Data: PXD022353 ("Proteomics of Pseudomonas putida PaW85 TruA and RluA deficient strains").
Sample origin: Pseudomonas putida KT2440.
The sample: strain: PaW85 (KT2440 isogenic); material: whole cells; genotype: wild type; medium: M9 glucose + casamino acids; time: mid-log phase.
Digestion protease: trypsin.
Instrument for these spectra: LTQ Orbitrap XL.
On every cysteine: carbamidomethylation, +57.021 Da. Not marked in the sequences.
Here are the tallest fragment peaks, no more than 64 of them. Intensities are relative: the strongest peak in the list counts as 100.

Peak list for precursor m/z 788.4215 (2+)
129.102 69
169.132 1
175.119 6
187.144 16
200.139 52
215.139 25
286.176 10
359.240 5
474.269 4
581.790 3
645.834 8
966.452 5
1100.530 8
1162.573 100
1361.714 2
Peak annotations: 175.119 [y1 +R]; 359.240 [y3 +AL]; 474.269 [y4 +D]; 966.452 [y8]; 1162.573 [y10 +PV]; 581.790 [y10^2]; 645.834 [y11^2 +K]; 1361.714 [y12 +A]; 215.139 [b2 +TL]; 286.176 [b3 +A]; 187.144 [a2]; 200.139 [internal-AK]
Peptide: TLAKPVTEFDDALR (50%); TIAKPVTEFDDALR (50%)
Mass alone cannot separate the I and L versions.
Observed mass: 1574.828 Da